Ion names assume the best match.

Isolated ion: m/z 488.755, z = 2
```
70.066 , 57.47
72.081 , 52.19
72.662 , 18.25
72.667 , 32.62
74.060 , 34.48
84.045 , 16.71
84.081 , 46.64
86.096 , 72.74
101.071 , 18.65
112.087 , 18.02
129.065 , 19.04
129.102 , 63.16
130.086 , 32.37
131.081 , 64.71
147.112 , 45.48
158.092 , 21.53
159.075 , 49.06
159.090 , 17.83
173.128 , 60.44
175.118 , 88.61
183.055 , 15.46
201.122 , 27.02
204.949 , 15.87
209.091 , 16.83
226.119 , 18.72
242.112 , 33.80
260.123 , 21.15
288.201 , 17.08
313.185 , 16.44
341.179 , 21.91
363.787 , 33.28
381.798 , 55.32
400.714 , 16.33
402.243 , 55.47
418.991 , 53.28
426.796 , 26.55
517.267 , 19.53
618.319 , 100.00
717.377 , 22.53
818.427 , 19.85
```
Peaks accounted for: 72.081 Imm-V; 74.060 Imm-T; 86.096 Imm-L/I; 112.087 Imm-R-NH3; 131.081 a2; 158.092 y1-NH3; 159.075 b2; 173.128 int(TV-CO); 175.118 y1; 201.122 int(TV); 242.112 b3-H2O; 260.123 b3; 288.201 y2; 341.179 b4-H2O; 400.714 y8-H2O++; 402.243 y4; 517.267 y5; 618.319 y6; 717.377 y7; 818.427 y8
Call: SATVTN(deam)GGLR
Confidence: very strong
Could also be: -
Molecular formula: C39H69N13O16; Calculated mass: 975.4985 Da; Matched intensity: 57%; Bonds covered: 7 of 9; From protein: Metallo-beta-lactamase domain-containing protein (NITMOv2_4524, A0A0K2GIW5); Measured neutral mass: 975.495 Da

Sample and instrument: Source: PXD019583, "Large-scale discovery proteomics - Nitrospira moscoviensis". This one is from Nitrospira moscoviensis. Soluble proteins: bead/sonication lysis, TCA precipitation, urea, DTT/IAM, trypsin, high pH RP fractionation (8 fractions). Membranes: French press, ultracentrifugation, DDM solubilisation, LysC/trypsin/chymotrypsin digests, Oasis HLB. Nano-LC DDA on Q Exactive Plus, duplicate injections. Recorded for this sample: run type: fraction series; strain: M-1; genome: NZ_CP011801.1; material: cells; medium: NOB mineral salts medium with nitrite; setting: membrane bioreactor, steady state; extract: soluble protein fraction, high pH reversed-phase fractionated; fraction: high pH fraction 2. The proteins were cleaved with trypsin.